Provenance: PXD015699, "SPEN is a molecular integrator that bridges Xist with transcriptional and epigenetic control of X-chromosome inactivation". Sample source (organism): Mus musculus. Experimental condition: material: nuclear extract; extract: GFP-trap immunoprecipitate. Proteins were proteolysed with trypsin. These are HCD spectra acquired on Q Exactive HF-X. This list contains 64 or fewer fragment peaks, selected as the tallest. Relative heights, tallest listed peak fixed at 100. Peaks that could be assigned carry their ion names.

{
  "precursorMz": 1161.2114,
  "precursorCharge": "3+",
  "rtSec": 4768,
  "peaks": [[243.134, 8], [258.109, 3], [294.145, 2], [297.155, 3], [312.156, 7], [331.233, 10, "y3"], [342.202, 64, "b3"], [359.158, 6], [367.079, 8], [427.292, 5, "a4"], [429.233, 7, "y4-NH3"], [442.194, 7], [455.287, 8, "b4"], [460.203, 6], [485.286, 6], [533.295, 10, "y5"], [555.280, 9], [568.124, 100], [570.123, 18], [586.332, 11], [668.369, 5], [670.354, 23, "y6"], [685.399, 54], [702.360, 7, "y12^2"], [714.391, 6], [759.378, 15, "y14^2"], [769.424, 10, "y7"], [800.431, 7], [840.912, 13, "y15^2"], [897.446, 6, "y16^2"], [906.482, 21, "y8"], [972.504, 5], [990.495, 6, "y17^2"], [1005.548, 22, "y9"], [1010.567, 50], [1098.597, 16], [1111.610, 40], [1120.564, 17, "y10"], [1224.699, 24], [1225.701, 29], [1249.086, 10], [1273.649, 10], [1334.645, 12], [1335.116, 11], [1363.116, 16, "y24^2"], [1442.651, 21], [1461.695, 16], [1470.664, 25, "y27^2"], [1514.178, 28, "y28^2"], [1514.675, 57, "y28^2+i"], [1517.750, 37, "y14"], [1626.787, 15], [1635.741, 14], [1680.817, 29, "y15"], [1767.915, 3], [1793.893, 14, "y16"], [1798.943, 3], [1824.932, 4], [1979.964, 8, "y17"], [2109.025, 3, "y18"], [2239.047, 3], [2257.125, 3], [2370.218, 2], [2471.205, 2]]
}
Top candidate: LVELSGGTGGDEEEEWLYGGPWDVHVHSDLAK
ID confidence: very strong
Modified residues: none; Molecular formula: C155H225N39O53; Monoisotopic mass: 3480.6110 Da; Share of listed intensity explained: 45%; Bond coverage: 17 of 31; Residues the ladder does not order: L1-E3, G6-T8, G9-E14, P21-W22, S28-D29, L30-K32